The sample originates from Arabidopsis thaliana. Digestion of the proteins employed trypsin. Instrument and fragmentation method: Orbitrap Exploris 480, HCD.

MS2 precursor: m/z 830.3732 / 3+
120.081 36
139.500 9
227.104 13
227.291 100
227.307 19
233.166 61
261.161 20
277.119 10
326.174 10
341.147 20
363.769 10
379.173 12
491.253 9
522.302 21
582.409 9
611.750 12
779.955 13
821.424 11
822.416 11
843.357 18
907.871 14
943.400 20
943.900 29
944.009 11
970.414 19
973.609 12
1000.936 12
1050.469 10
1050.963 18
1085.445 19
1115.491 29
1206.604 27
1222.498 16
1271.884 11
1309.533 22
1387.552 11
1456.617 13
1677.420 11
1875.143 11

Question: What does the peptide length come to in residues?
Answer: Peptide length = 22 residues.

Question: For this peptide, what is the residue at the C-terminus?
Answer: Arginine (R).

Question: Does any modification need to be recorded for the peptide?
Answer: Yes, report methylthio (MMTS) blocking on C15.

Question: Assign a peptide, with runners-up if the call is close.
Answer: {"LFETLAESAAFSHDC(mmts)PSDLYAR": "near certain"}

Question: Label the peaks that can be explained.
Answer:
immonium F: 120.081
a2: 233.166
b2: 261.161
int FE: 277.119
b4: 491.253
y4: 522.302
y10^2: 611.750
y7: 821.424
y15^2: 843.357
y16^2: 907.871
y17^2: 943.400
y17^2 M+1: 943.900
y8: 970.414
y19^2: 1050.469
y19^2 M+1: 1050.963
y9: 1085.445
y10: 1222.498
y11: 1309.533
y12: 1456.617

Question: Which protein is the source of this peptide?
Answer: Elongation factor (AXX17_At1g40440, A0A178WMQ1), residues 72 to 93; number of other genes with the same peptide: 4.

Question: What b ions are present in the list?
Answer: b2 and b4.